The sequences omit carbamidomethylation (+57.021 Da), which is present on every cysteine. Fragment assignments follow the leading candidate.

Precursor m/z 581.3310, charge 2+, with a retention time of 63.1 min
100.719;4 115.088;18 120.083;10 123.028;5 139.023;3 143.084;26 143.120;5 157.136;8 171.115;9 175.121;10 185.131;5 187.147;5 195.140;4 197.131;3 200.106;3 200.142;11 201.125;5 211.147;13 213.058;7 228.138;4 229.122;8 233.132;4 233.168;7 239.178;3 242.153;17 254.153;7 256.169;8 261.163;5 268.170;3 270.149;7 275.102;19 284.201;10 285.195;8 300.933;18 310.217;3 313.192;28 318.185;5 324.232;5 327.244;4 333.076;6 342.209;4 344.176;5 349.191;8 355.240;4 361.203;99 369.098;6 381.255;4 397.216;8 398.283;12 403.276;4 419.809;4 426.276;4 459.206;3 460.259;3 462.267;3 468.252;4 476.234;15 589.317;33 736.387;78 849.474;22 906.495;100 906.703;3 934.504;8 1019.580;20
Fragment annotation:
| m/z | ion |
|---|---|
| 175.12 | y1 +R |
| 361.20 | y2 +W |
| 476.23 | y3 +D |
| 589.32 | y4 +L |
| 736.39 | y5 +F |
| 849.47 | y6 +L |
| 906.50 | y7 +G |
| 1019.58 | y8 +L |
| 143.08 | b2 +AA |
| 256.17 | b3 +L |
| 313.19 | b4 +G |
| 426.28 | b5 +L |
| 344.18 | y2-NH3 |
| 459.21 | y3-NH3 |
| 115.09 | a2 |
| 285.20 | a4 |
| 398.28 | a5 |
| 143.12 | LG-CO internal |
| 157.14 | AL-CO internal |
| 171.12 | LG internal |
| 185.13 | AL internal |
| 201.13 | LD-CO internal |
| 229.12 | LD internal |
| 233.17 | LF-CO internal |
| 242.15 | ALG internal |
| 261.16 | LF internal |
| 284.20 | LGL internal |
| 318.19 | GLF internal |
| 355.24 | ALGL internal |
| 120.08 | Imm-F |
Putative peptide: AALGLFLDWR, confident
Modified residues: none
Molecular formula: C56H84N14O13
Calculated monoisotopic mass: 1160.6342 Da
Intensity explained: 75%
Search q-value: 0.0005
Peptide ends: one end was not made by the enzyme

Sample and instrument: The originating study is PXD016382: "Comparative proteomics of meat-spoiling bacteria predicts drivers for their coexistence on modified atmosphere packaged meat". Sample details: material: bacterial cells; medium: meat simulation medium; time: exponential growth phase. Proteins were digested with trypsin. Precursors were fragmented using HCD; instrument: Q Exactive HF-X.